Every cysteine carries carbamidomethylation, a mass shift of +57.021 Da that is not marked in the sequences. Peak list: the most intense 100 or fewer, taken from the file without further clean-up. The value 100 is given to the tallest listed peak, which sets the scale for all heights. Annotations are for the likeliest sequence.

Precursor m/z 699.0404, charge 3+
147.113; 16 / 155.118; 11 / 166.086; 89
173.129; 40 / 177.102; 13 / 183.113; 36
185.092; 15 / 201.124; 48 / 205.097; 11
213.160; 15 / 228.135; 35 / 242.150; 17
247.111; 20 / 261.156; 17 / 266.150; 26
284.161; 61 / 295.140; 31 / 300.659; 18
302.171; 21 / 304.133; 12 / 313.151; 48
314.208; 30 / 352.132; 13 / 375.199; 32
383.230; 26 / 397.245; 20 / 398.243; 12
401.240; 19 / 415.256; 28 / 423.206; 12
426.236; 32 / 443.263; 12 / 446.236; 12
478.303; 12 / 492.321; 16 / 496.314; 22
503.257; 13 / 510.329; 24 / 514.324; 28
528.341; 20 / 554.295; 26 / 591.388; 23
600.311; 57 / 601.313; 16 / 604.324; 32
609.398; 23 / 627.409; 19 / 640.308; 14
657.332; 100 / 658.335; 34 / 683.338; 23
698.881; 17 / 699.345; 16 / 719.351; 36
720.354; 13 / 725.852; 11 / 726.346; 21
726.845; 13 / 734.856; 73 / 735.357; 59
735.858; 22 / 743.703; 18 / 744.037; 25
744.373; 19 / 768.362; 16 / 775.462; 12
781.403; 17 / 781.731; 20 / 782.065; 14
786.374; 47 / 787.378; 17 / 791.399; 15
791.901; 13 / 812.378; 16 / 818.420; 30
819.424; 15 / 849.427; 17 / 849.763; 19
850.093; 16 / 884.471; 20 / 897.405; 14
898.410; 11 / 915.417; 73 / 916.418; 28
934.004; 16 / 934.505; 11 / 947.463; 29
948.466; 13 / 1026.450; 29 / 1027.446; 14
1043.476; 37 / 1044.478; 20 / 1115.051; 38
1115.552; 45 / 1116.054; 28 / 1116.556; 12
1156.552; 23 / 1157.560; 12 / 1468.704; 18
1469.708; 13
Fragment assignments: 147.113: y1+, 261.156: y2+, 375.199: y3+, 446.236: y4+, 503.257: y5+, 600.311: y6+, 300.659: y6++, 657.332: y7+, 786.374: y8+, 915.417: y9+, 1043.476: y10+, 1156.552: y11+, 1468.704: y14+, 734.856: y14++, 791.399: y15++, 201.124: b2+, 302.171: b3+, 401.240: b4+, 514.324: b5+, 627.409: b6+, 640.308: y7-NH3+, 768.362: y8-H2O+, 897.405: y9-H2O+, 1026.450: y10-NH3+, 725.852: y14-H2O++, 726.346: y14-NH3++, 183.113: b2-H2O+, 284.161: b3-H2O+, 383.230: b4-H2O+, 496.314: b5-H2O+, 609.398: b6-H2O+, 173.129: a2+, 185.092: internal PS, 213.160: internal VL, 242.150: internal QL, 295.140: internal PSQ-H2O, 313.151: internal PSQ, 314.208: internal TVL, 415.256: internal TTVL, 426.236: internal LPSQ, 554.295: internal PSQLQ, 683.338: internal PSQLQE, 601.313: y6+ isotope, 658.335: y7+ isotope, 726.845: y14-NH3++ isotope, 735.357: y14++ isotope, 735.858: y14++ 2nd isotope, 787.378: y8+ isotope, 791.901: y15++ isotope, 898.410: y9-H2O+ isotope, 916.418: y9+ isotope, 1027.446: y10-NH3+ isotope, 1044.478: y10+ isotope, 1157.560: y11+ isotope, 1469.708: y14+ isotope
Best hit: VTTVLLPSQLQEEGPGANNK
Posterior probability: 0.99
Modifications: none
Calculated mass: 2094.0957 Da
Intensity explained: 62%
Backbone bonds with an ion: 16 of 19
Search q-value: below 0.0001
Protein's organism: Photorhabdus laumondii
Neutral mass: 2094.099 Da
Order not fixed by the main ion series: V1-T2, P7-Q9

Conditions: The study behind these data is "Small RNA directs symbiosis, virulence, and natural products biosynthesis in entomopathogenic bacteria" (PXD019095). Material from Photorhabdus laumondii was analysed. The protease used was trypsin. Data acquired on Q Exactive.